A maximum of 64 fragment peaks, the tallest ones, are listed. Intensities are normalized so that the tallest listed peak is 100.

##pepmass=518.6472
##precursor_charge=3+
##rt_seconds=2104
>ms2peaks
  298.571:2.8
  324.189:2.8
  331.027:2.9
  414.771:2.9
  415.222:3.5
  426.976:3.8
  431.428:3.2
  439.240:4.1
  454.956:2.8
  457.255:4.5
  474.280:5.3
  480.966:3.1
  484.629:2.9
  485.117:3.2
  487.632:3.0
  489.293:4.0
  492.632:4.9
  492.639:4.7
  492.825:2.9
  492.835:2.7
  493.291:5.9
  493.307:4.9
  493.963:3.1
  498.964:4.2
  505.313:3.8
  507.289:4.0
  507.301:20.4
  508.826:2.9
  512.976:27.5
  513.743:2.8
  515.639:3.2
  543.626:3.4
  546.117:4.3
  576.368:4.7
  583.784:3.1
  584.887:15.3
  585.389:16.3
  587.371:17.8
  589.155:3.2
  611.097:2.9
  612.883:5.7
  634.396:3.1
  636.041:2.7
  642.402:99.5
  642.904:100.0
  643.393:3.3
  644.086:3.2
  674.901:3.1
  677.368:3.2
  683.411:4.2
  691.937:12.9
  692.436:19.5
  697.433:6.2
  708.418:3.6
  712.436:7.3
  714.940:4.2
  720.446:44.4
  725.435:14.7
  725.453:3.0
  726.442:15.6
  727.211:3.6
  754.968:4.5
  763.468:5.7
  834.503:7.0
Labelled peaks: y6 2+ at 414.77 | y3-NH3 at 457.26 | y3 at 474.28 | y7 2+ at 492.83 | precursor-NH3 3+ at 512.98 | y9-NH3 2+ at 576.37 | y9 2+ at 584.89 | y9 2+ 13C at 585.39 | y4 at 587.37 | y10 2+ at 642.40 | y10 2+ 13C at 642.90 | y11-NH3 2+ at 683.41 | y11 2+ at 691.94 | y11 2+ 13C at 692.44 | y12 2+ at 720.45
Proposed sequence: NGVDALRLKLWLR - high
PTMs: none; Mass error: -0.3 ppm; Bonds covered: 8 of 12; From protein: N-alpha-acetyltransferase 30 (Naa30, Q8CES0); Organism: Mus musculus; Precursor neutral mass: 1552.920 Da; Stretches of unproven order: A5-L6, L8-K9, W11-R13

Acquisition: The biological source of the sample is Mus musculus. Recorded for this sample: material: cerebellum; extract: endogenous peptide extract. Keep in mind that nobody digested this sample with a protease before measuring it. Instrument = timsTOF HT.